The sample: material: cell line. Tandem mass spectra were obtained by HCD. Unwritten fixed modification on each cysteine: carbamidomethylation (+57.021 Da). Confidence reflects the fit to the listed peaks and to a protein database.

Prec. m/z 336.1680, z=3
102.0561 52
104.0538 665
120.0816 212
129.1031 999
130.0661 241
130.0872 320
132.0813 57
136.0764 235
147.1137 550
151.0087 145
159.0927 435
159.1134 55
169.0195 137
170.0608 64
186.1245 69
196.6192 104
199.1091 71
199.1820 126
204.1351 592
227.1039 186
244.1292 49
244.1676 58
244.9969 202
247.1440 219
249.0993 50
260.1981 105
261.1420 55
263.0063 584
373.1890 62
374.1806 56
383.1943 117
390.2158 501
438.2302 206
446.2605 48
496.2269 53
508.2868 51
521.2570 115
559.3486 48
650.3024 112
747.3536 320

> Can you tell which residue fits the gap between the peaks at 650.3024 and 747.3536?
Peak-to-peak difference 97.0512; matches proline (P), residue mass 97.0528.

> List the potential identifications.
MKPEMWGK
Estimated confidence: near certain, 99%

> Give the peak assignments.
mz,ion
102.0561,imm(E)
104.0538,imm(M)
129.1031,y1-H2O
130.0872,y1-NH3
147.1137,y1
159.0927,imm(W)
186.1245,y2-H2O
199.1091,int(PE-CO)
204.1351,y2
227.1039,int(PE)
373.1890,y3-NH3
374.1806,y6^2
390.2158,y3
438.2302,y7^2
521.2570,y4
650.3024,y5
747.3536,y6

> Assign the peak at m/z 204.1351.
m/z 204.1351 is identified as y2, representing the last 2 residues (GK), charge 1+.

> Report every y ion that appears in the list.
y1, y2, y3, y4, y5, y6 and y7.